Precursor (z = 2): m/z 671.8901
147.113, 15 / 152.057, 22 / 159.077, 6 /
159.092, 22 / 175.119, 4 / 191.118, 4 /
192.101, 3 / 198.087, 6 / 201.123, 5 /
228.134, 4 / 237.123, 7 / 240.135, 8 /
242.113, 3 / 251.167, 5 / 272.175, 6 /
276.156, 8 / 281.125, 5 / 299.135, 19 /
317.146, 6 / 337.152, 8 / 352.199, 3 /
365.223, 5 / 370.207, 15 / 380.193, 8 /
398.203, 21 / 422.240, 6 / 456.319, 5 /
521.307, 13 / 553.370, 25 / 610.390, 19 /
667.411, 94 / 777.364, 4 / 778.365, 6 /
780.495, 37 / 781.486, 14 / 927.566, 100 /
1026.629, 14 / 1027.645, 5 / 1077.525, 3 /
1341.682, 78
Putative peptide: GTGTVFLGGPPLVK - 99%
Modifications: none; Precursor error: +0.0 ppm; Bonds covered: 9 of 13; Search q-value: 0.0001; Taxon: Caenorhabditis elegans; Precursor neutral mass: 1341.766 Da; Residues whose order the peaks leave open: G1-T2, G3-T4, P11-V13
Interpreted peaks:
147.113, 15 "y1" / 152.057, 22 "unknown" / 159.077, 6 "b2" /
159.092, 22 "unknown" / 175.119, 4 "unknown" / 191.118, 4 "unknown" /
192.101, 3 "unknown" / 198.087, 6 "b3-H2O" / 201.123, 5 "internal TV" /
228.134, 4 "internal LGG" / 237.123, 7 "unknown" / 240.135, 8 "unknown" /
242.113, 3 "unknown" / 251.167, 5 "unknown" / 272.175, 6 "unknown" /
276.156, 8 "unknown" / 281.125, 5 "unknown" / 299.135, 19 "b4-H2O" /
317.146, 6 "b4" / 337.152, 8 "unknown" / 352.199, 3 "unknown" /
365.223, 5 "unknown" / 370.207, 15 "unknown" / 380.193, 8 "unknown" /
398.203, 21 "b5-H2O" / 422.240, 6 "unknown" / 456.319, 5 "y4" /
521.307, 13 "unknown" / 553.370, 25 "y5" / 610.390, 19 "y6" /
667.411, 94 "y7" / 777.364, 4 "unknown" / 778.365, 6 "unknown" /
780.495, 37 "y8" / 781.486, 14 "unknown" / 927.566, 100 "y9" /
1026.629, 14 "y10" / 1027.645, 5 "unknown" / 1077.525, 3 "unknown" /
1341.682, 78 "unknown"

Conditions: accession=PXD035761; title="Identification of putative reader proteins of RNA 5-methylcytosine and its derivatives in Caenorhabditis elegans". The sample originates from Caenorhabditis elegans. Conditions of this sample: material: whole worm lysate, RNA bait pulldown; time: gravid adult; medium: NGM plates with E. coli HB101. Proteolytic enzyme: trypsin. The peptides were measured on Q Exactive. Where isotope peaks gave a fragment's charge, it was converted to its singly charged m/z.